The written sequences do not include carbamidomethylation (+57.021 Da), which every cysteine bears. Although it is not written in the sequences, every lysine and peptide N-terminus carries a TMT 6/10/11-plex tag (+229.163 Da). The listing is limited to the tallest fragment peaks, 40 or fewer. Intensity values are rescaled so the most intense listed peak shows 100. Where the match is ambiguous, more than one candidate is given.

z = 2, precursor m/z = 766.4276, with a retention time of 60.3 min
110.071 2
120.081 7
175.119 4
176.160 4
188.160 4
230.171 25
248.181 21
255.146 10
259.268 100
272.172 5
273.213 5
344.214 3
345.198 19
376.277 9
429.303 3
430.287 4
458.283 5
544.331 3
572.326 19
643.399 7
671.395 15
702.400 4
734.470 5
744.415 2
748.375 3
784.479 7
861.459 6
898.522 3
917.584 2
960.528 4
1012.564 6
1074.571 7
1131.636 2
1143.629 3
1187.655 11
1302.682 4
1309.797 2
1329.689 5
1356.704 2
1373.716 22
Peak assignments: y1 +R (175.119) | y2 +P (272.172) | y7 (748.375) | y8 +I (861.459) | y9 +V (960.528) | y10 +N (1074.571) | y11 +I (1187.655) | b1 +D (345.198) | b2 +I (458.283) | b3 +N (572.326) | b4 +V (671.395) | b5 +I (784.479) | b6 +N (898.522) | b8 +GG (1012.564) | y2-17 (255.146) | a2 (430.287) | a3 (544.331) | a4 (643.399) | imm F (120.081) | tag ion (230.171)
Ranked matches:
1. DINVINGGFTPR, probability 99%
Calculated monoisotopic mass: 1530.8357 Da
Precursor mass error: +3.2 ppm
Matched intensity: 45%
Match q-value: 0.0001
Source protein: Uncharacterized protein YjdH (yjdH, O31649)
Protein positions: 80-91
Observed mass: 1530.841 Da
Residues the ladder does not order: F9-T10

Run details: Sample organism: Bacillus subtilis PY79. The enzyme used for digestion was trypsin. Data acquired on Orbitrap Fusion.